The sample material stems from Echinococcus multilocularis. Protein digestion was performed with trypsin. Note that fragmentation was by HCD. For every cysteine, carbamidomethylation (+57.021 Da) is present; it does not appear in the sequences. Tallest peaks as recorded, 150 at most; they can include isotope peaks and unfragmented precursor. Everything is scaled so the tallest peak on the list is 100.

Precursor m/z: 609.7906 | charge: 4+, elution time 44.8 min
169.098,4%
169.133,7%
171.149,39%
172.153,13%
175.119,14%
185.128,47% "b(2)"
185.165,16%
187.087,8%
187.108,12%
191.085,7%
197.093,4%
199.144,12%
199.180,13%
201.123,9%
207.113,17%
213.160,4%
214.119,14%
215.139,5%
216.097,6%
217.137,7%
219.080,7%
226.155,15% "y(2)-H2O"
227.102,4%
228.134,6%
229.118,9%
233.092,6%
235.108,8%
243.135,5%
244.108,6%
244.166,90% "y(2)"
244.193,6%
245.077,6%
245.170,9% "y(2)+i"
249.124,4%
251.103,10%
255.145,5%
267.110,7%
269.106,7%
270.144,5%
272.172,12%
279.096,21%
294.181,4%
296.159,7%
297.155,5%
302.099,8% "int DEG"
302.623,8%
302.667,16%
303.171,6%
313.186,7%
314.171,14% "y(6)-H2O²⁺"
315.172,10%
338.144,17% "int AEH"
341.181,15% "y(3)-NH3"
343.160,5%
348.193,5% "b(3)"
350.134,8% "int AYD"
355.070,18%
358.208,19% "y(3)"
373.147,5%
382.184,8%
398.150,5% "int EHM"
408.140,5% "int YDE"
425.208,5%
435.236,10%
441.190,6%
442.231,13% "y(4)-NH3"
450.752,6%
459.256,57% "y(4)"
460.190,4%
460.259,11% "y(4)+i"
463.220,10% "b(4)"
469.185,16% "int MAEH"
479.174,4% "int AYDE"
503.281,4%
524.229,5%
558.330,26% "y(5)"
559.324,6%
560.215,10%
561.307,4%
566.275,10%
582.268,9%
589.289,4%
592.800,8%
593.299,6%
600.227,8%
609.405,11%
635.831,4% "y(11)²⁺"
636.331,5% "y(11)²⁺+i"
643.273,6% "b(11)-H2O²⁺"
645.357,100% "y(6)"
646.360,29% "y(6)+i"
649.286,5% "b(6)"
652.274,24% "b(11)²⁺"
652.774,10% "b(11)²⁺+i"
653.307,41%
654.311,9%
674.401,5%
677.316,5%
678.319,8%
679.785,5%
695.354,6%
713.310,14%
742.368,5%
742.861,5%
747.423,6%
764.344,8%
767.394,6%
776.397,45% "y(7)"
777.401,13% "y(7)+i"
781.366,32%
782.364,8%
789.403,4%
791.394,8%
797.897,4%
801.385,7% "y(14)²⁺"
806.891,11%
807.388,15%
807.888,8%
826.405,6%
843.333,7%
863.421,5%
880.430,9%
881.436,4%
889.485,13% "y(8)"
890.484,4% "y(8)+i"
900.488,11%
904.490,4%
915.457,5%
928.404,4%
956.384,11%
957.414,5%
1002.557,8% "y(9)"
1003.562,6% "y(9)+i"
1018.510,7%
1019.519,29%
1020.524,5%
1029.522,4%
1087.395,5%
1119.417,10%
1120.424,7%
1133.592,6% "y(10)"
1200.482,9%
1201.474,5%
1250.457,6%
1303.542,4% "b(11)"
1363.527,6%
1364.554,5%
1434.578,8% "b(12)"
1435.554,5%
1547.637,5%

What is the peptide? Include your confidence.
IAYDEGWMAEHMLIMSVTNPK
Match confidence: 0.99
Not ruled out: nothing close